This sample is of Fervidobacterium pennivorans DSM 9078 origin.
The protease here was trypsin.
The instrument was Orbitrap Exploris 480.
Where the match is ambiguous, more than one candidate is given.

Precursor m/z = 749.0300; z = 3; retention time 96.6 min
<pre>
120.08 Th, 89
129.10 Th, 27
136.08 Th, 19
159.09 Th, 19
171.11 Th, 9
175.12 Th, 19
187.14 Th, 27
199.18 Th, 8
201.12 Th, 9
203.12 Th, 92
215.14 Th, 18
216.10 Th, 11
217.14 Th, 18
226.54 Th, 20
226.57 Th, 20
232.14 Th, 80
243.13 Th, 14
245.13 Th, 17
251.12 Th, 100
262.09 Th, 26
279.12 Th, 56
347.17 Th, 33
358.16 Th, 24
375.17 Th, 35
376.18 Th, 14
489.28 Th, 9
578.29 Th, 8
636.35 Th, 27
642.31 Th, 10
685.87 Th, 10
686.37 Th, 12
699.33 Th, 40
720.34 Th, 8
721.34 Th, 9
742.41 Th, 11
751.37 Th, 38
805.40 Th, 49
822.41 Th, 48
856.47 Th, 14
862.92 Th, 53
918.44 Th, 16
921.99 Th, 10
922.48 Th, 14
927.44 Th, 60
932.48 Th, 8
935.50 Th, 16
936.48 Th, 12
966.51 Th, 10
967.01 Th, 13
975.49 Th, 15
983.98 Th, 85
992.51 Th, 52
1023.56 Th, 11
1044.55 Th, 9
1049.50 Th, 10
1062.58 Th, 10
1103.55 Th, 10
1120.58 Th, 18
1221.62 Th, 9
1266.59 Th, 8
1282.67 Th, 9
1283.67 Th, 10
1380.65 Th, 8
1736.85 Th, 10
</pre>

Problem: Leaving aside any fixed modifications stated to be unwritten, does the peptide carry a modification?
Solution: Yes: oxidation on M1.

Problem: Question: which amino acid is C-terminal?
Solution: Arginine (R).

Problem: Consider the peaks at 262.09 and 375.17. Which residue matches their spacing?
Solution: The gap amounts to 113.08; the matching residue is leucine or isoleucine (L/I) at residue mass 113.08.

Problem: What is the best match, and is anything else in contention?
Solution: M(ox)NIYTVSQATQGLADFINSR
How sure: good
Lower-ranked matches: FMLEDLVNQGYIFRGDDGR (speculative)
Another sequence also explains some of the peaks.

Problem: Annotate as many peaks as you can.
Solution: 120.08 immonium F; 992.51 y9; 822.41 y7; 751.37 y6; 375.17 b3; 636.35 y5; 262.09 b2; 175.12 y1; 136.08 immonium Y; 1120.58 y10; 935.50 y8; 975.49 y9-NH3; 216.10 internal SQ; 1103.55 y10-NH3; 489.28 y4; 1221.62 y11; 201.12 internal TV; 171.11 internal GL; 720.34 b6-H2O

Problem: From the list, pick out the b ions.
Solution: b2 and b3.

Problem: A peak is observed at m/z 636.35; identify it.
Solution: The m/z 636.35 peak is y5, meaning the last 5 residues (FINSR), charge 1+.

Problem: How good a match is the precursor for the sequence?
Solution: m/z (calc) = 749.0354; error = -7.3 ppm.

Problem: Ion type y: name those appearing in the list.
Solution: y1, y4, y5, y6, y7, y8, y9, y10 and y11.